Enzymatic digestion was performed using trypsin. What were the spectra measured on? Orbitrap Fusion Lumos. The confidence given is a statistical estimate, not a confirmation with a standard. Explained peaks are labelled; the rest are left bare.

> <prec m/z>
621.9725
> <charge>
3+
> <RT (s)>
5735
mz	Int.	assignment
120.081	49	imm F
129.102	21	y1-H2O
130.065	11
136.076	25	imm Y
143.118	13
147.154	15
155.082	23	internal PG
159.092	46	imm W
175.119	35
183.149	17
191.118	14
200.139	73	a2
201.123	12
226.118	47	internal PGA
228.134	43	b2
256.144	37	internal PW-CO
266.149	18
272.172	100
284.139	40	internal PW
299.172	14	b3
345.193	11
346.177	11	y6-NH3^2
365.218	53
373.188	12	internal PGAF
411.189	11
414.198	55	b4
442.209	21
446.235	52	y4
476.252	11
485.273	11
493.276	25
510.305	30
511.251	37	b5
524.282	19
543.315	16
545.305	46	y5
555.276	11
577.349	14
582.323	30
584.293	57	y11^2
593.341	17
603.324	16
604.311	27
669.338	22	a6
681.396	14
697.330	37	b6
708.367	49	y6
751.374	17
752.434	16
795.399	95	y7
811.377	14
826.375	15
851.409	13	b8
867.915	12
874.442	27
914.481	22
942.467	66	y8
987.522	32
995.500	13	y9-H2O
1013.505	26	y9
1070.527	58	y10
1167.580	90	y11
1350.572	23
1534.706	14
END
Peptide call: (cam)-AVADPWPGAFSYVGNQK
Confidence: 70%
Other candidates: none in contention